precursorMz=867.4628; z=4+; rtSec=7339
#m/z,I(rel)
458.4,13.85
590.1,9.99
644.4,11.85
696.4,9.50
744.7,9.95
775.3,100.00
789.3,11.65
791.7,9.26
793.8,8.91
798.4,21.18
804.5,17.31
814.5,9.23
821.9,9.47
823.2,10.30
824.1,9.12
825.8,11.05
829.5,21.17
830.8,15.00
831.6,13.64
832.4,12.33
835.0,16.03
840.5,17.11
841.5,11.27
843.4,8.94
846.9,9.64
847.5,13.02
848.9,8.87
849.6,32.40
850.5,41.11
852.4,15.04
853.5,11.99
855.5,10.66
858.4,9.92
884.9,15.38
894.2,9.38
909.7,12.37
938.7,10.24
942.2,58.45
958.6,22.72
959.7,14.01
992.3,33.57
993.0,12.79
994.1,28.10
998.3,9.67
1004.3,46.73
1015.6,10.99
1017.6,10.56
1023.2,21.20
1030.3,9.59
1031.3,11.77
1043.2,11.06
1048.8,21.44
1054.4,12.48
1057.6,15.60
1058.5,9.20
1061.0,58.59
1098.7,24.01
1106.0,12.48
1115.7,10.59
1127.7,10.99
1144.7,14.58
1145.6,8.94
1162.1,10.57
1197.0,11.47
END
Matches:
#1 [+57.0215]-HVILGTQQFKPNEFASQINLSVENAWGILR | 35%
#2 H[+57.0215]VILGTQQFKPNEFASQINLSVENAWGILR | 20%
#3 HVILGTQQFKPNE[+57.0215]FASQINLSVENAWGILR | 5%
These differ only in where the modification sits.
Observed mass: 3465.822 Da
Assignments for the leading candidate: y4 at 458.4, y5 at 644.4, b20^3 or b13^2 at 775.3, y7 at 829.5, y15^2 at 850.5, b25^3 at 942.2, y8 at 958.6, b17^2 at 992.3, b26^3 at 1004.3, b18^2 at 1048.8, y9 at 1057.6, y9 M+1 at 1058.5, b28^3 at 1061.0, y10-17 at 1127.7, y10 at 1144.7, y10 M+1 at 1145.6, b20^2 at 1162.1

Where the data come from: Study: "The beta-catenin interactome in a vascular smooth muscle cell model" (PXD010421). organism=Rattus norvegicus. Experimental condition: strain: A10 (ATCC CRL-1476); material: aortic vascular smooth muscle cells; medium: high glucose DMEM with 10% fetal bovine serum; treatment: anti-beta-catenin antibody pull-down; extract: immunoprecipitate eluate. Cleavage enzyme: trypsin. Precursors were fragmented using CID; instrument: LTQ Orbitrap Elite. Fragment tolerance: 0.5 m/z.